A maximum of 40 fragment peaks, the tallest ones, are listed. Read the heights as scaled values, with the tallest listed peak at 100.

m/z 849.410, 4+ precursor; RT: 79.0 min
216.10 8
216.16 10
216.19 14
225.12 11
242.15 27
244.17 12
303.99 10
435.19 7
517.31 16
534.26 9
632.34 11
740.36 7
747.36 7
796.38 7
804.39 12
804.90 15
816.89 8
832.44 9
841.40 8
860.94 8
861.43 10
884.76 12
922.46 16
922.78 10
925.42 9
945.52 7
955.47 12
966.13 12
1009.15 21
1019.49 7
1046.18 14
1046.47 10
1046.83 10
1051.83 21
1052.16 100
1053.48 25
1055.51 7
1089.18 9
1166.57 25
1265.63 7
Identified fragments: 225.12 is b2-17 | 242.15 is b2 | 517.31 is y5 | 632.34 is y6 | 740.36 is y13(2+) | 747.36 is y7 | 804.39 is y14(2+) | 804.90 is y14(2+) M+1 | 860.94 is y15(2+) | 1019.49 is y18(2+) | 1051.83 is y27(3+)
Peptide: LQEEMLQREEAESTLQSFRQDVDN(+0.98)ASLAR (high, 90%)
Monoisotopic mass: 3393.6107 Da
Cleavages seen: 8 of 28
Residues the ladder does not order: L1-Q2, E3-A11, E12-T14, S17-V22, A25-R29

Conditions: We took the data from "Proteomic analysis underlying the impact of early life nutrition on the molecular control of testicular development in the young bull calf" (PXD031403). The sample was prepared from Bos taurus. Recorded for this sample: material: testes parenchyma. The enzyme used for digestion was trypsin. Measured on Q Exactive (HCD).